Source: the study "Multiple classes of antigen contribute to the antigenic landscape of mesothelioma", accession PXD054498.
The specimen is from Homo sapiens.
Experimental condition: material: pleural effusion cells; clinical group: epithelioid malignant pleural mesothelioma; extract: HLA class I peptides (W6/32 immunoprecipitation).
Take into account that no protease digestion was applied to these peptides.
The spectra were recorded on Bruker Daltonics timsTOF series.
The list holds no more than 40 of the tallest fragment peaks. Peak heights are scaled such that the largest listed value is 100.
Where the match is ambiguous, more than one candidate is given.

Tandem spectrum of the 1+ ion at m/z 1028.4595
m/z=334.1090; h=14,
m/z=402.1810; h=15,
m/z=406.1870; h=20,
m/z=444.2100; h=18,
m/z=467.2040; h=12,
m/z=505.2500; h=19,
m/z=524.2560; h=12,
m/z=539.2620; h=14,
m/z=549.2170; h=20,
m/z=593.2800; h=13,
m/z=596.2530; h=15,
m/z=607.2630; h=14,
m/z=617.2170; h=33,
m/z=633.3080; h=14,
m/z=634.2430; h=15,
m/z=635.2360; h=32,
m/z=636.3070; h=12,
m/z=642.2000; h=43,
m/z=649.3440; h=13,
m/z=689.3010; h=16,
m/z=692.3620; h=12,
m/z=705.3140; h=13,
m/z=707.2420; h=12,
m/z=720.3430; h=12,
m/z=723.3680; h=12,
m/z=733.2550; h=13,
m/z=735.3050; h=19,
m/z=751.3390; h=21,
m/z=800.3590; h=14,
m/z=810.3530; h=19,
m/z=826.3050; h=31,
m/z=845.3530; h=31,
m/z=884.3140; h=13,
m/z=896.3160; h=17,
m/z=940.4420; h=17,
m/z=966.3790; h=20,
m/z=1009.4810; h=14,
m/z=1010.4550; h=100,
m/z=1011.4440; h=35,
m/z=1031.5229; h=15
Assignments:
634.2430 → b6
735.3050 → b7 +T
617.2170 → b6-NH3
845.3530 → b8-H2O
1010.4550 → p-H2O
1011.4440 → p-NH3
Best hit: NEAFGDTKF 0.90
Elemental formula: C46H65N11O16
Precursor error: -8.6 ppm
Share of listed intensity explained: 29%
Backbone bonds with an ion: 2 of 8
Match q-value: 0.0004
Source protein: Transcription intermediary factor 1-beta (TRIM28, Q13263)
Protein's organism: Homo sapiens
Measured neutral mass: 1027.452 Da